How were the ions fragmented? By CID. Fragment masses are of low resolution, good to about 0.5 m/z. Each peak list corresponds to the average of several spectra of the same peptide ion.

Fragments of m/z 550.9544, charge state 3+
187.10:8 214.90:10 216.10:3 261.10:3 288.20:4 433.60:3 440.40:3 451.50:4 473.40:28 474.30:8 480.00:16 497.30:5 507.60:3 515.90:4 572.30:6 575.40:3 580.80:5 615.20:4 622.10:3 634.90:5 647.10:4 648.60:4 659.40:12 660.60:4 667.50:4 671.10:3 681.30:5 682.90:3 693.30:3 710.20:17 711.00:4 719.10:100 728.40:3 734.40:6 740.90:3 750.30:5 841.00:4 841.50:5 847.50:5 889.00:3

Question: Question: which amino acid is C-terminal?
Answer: Residue: arginine (R).

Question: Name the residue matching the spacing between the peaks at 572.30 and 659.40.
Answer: The two peaks differ by 87.10; this matches serine (S), residue mass 87.03.

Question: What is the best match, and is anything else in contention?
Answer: DVPYFQELSVNAIR, probability 99%

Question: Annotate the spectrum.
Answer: 187.10 = a_2, 214.90 = b_2, 288.20 = y_2, 451.50 = y_8++, 473.40 = y_4, 474.30 = y_4 isotope, 572.30 = y_5, 622.10 = b_5, 659.40 = y_6, 660.60 = y_6 isotope, 710.20 = y_12-H2O++ or y_12-NH3++, 719.10 = y_12++, 750.30 = b_6